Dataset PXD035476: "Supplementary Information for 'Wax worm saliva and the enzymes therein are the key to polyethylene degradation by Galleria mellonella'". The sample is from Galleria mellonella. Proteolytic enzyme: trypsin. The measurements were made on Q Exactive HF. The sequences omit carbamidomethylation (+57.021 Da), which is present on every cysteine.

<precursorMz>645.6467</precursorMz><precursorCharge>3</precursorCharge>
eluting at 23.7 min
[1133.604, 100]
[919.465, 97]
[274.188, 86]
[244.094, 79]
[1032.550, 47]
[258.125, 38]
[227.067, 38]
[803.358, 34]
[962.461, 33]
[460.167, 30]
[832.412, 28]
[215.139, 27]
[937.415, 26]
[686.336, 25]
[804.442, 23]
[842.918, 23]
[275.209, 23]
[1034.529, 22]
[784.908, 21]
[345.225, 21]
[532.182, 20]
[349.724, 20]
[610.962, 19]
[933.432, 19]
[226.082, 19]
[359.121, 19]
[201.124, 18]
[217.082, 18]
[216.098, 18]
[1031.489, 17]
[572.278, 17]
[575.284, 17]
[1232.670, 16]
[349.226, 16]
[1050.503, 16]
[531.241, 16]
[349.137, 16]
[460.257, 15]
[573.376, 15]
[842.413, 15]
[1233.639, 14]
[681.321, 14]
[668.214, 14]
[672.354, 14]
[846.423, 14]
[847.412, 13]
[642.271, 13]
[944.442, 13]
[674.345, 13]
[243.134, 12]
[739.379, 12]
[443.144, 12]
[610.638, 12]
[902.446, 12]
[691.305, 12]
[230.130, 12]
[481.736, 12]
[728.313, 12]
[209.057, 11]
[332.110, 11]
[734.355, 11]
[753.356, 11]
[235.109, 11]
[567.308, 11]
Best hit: DQTDDQVTIDCANAIKK - 99%
PTMs: only the fixed ones | Chemical formula: C78H131N23O32S | Calculated monoisotopic mass: 1933.9051 Da | Precursor mass error: +6.8 ppm | Intensity explained: 41% | Bond coverage: 9 of 16 | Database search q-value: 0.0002 | Stretches of unproven order: D1-Q2, T3-D4, D5-Q6, C11-A12, N13-I15
Fragment assignments:
m/z 1133.604: y10+
m/z 919.465: y8+
m/z 244.094: b2+
m/z 1032.550: y9+
m/z 227.067: b2-NH3+
m/z 460.167: b4+
m/z 804.442: y7+
m/z 275.209: y2+
m/z 226.082: b2-H2O+
m/z 359.121: int. DDQ
m/z 216.098: a2+
m/z 1232.670: y11+
m/z 573.376: y5+
m/z 672.354: y12-NH3++
m/z 846.423: y15++
m/z 443.144: b4-NH3+
m/z 902.446: y8-NH3+
m/z 332.110: int. TDD
m/z 567.308: y10++